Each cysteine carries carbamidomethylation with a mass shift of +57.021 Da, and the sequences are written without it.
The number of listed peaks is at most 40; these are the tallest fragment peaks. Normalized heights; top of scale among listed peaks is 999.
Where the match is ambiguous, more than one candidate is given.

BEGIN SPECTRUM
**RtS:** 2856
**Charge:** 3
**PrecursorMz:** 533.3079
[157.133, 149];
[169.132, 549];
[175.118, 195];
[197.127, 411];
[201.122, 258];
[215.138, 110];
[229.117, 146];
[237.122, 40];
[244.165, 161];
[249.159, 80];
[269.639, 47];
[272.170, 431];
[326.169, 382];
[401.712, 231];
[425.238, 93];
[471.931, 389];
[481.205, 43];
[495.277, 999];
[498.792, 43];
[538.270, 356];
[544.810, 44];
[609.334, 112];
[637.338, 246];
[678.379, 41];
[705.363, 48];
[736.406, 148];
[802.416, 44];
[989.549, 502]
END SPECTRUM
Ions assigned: {"175.118": "y1 +R", "272.170": "y2 +P", "538.270": "y4 +HE", "269.639": "y4++", "637.338": "y5 +V", "736.406": "y6 +V", "989.549": "y9 +PGV", "495.277": "y9++", "544.810": "y10++ +V", "609.334": "y11++ +E", "471.931": "y13+++ +PV", "157.133": "a2", "169.132": "PV-CO internal", "197.127": "PV internal", "201.122": "VE-CO internal", "229.117": "VE internal", "326.169": "PVE internal", "425.238": "PVEV internal"}
Call: LAPVEVPGVVVHEPR
Certainty: confident, 99%
Modified residues: none; Molecular formula: C73H120N20O20; Theoretical neutral mass: 1596.8988 Da; Error: +1.9 ppm; Intensity explained: 87%; Cleavages seen: 9 of 14; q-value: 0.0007; Order not fixed by the main ion series: L1-A2, P3-V4, P7-V9, H12-E13

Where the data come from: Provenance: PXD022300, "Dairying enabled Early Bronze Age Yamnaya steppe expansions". Recorded for this sample: organism: Homo sapiens; material: dental calculus (ancient). Protease used: trypsin. These spectra were measured on Q Exactive HF.